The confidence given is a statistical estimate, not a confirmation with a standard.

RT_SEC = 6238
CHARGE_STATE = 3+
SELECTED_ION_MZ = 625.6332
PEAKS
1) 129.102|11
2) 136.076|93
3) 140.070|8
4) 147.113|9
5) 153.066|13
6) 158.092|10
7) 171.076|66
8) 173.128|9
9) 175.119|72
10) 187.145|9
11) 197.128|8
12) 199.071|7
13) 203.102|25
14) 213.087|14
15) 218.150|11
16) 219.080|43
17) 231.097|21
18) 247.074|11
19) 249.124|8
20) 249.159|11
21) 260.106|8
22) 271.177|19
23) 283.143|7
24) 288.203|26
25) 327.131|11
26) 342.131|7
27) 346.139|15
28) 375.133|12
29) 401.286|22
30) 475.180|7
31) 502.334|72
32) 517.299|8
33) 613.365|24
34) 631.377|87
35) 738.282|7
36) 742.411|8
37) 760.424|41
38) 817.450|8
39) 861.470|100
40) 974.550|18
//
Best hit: DMQDTFYITEETLLR
Match confidence: almost certain, 99%
Alternative assignments: none
Modified residues: none
Molecular formula: C82H127N19O29S
Error: +0.5 ppm
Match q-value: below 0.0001
Protein match: Phenylalanine--tRNA ligase alpha subunit (pheS, A0A0B6ANQ7)
Measured neutral mass: 1873.878 Da
Stretches of unproven order: D1-M2, D4-F6
Peak annotations: 861.470 (y7), 136.076 (imm. Y), 631.377 (y5), 175.119 (y1), 502.334 (y4), 219.080 (a2), 760.424 (y6), 288.203 (y2), 203.102 (internal-TE-CO), 613.365 (y5-H2O), 401.286 (y3), 231.097 (internal-TE), 271.177 (y2-NH3), 974.550 (y8), 213.087 (internal-TE-H2O), 375.133 (b3), 247.074 (b2), 158.092 (y1-NH3), 260.106 (internal-MQ), 249.124 (internal-TF), 742.411 (y6-H2O), 738.282 (b6)

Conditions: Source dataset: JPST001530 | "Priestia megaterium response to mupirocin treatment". Sampled organism(s): Priestia megaterium NBRC 15308 = ATCC 14581. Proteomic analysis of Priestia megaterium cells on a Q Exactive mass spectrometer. The sample: strain: NBRC 15308 (ATCC 14581). Proteins were digested with trypsin. The data come from Q Exactive.